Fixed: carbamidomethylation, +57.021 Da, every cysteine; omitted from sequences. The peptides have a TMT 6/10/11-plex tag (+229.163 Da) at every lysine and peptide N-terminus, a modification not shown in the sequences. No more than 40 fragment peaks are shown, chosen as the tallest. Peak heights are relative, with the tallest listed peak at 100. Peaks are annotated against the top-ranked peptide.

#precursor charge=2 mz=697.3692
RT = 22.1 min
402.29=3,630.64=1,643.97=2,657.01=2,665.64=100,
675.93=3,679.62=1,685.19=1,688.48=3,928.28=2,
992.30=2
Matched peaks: b2 at 402.29, p-18(2+) at 688.48
What it could be:
- GDSQTM(+15.99)LLQR (prob. 0.60)
Measured neutral mass: 1392.724 Da

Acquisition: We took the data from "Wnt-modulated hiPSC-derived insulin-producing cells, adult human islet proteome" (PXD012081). Sampled organism(s): Homo sapiens. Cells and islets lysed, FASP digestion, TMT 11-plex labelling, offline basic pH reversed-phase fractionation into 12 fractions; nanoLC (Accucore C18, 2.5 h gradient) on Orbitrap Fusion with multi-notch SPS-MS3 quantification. Digest: trypsin. Note that the data were acquired on Orbitrap Fusion with CID fragmentation. The fragment scans are low resolution (about ±0.5 m/z).